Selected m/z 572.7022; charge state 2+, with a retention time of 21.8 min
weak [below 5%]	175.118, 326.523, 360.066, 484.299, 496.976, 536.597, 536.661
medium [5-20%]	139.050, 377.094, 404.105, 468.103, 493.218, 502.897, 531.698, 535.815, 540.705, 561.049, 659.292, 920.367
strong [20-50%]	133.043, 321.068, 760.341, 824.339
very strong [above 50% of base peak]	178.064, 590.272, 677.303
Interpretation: C(+57.02)C(+57.02)M(+15.99)SPGTC(+57.02)R (0.99)
Mods: carbamidomethylation on C1, carbamidomethylation on C2, oxidation on M3 and carbamidomethylation on C8
Formula: C40H69N15O16S4
Calculated mass: 1143.3930 Da
Precursor mass error: -2.7 ppm
Intensity explained: 71%
Bond coverage: 5 of 8
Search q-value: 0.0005
From protein: Target of EGR1 protein 1 (Toe1, Q9D2E2)
Location: 285-293
Organism: Mus musculus
Measured neutral mass: 1143.390 Da
Explained peaks: y5 = 590.27; y6 = 677.30; b2 = 321.07; y7-CH4SO = 760.34; y7 = 824.34; a1 = 133.04; b3 = 468.10; parent-CH4SO 2+ = 540.71; y6-H2O = 659.29; y4 = 493.22; b3-CH4SO = 404.11; y8-CH4SO = 920.37; y1 = 175.12

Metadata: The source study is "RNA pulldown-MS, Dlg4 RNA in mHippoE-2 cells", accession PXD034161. Taxonomy: Mus musculus. Experimental condition: strain: mHippoE-2; material: hippocampal cell line lysate; extract: RNA pulldown, streptavidin-agarose, biotin elution. Protease: trypsin. Spectrometer: Q Exactive HF.